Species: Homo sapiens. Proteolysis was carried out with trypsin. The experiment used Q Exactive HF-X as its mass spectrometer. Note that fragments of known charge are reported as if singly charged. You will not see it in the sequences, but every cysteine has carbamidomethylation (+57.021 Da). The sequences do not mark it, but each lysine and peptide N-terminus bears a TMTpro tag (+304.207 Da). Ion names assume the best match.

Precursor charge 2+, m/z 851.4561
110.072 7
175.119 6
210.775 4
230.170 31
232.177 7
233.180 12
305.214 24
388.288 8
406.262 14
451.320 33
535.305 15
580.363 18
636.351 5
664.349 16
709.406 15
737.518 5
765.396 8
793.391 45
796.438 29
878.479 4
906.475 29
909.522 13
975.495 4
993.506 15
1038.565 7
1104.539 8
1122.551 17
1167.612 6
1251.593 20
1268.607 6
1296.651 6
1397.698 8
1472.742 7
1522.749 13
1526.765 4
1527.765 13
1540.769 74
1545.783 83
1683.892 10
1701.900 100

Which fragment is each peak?
451.320 [y(1)] | 580.363 [y(2)] | 709.406 [y(3)] | 796.438 [y(4)] | 909.522 [y(5)] | 1038.565 [y(6)] | 1167.612 [y(7)] | 1296.651 [y(8)] | 406.262 [b(1)] | 535.305 [b(2)] | 664.349 [b(3)] | 793.391 [b(4)] | 906.475 [b(5)] | 993.506 [b(6)] | 1122.551 [b(7)] | 1251.593 [b(8)] | 975.495 [b(6)-18] | 1104.539 [b(7)-18] | 636.351 [a(3)] | 765.396 [a(4)] | 878.479 [a(5)] | 1701.900 [precursor] | 305.214 [cleaved tag]

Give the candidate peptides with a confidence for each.
TEEELSEEK - high, 99%

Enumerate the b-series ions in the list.
b1, b2, b3, b4, b5, b6, b7 and b8.

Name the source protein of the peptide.
[F-actin]-monooxygenase MICAL3 (MICAL3, Q7RTP6), residues 1946 to 1954.

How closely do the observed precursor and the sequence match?
That is an error of +0.6 ppm, since the calculated m/z is 851.4556.

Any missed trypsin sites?
Missed cleavages: none.